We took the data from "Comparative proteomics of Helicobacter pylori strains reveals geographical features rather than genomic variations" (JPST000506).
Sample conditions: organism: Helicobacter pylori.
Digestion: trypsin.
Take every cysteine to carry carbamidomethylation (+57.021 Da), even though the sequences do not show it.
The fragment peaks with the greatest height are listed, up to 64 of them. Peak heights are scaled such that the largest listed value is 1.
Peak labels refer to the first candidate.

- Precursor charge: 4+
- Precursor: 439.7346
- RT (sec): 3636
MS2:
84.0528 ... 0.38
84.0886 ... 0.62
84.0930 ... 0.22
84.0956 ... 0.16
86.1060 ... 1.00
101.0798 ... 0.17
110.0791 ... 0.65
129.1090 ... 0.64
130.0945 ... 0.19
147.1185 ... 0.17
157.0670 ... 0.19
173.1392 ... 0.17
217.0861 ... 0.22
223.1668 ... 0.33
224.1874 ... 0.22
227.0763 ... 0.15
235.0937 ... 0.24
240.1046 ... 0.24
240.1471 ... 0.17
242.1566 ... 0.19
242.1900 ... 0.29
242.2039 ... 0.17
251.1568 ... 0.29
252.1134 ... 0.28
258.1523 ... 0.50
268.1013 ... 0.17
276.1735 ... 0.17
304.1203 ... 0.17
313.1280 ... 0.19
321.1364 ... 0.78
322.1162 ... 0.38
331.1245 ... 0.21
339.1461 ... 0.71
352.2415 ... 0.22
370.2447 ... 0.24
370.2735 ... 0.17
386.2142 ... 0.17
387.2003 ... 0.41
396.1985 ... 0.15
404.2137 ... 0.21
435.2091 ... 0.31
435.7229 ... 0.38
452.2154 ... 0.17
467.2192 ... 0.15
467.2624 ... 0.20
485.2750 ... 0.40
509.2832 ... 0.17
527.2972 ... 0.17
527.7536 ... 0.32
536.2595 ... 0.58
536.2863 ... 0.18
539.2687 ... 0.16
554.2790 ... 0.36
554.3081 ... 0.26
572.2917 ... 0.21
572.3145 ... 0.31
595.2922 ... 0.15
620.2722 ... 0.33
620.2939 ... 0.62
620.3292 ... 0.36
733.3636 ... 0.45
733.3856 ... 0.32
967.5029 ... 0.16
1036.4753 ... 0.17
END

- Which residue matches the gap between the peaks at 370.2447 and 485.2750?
  Spacing 115.0303 -> aspartate (D), residue mass 115.0269.

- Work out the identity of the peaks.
  * 404.2137 = y3
* 620.2939 = y5
* 733.3636 = y6
* 435.7229 = y7++
* 536.2595 = y9++
* 242.1900 = b2
* 370.2447 = b3
* 485.2750 = b4
* 572.3145 = b5
* 527.7536 = y9-NH3++
* 352.2415 = b3-H2O
* 467.2624 = b4-H2O
* 331.1245 = internal-QDS
* 339.1461 = internal-SNH

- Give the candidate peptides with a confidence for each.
  KLQDSISNHLSEQEK [99%]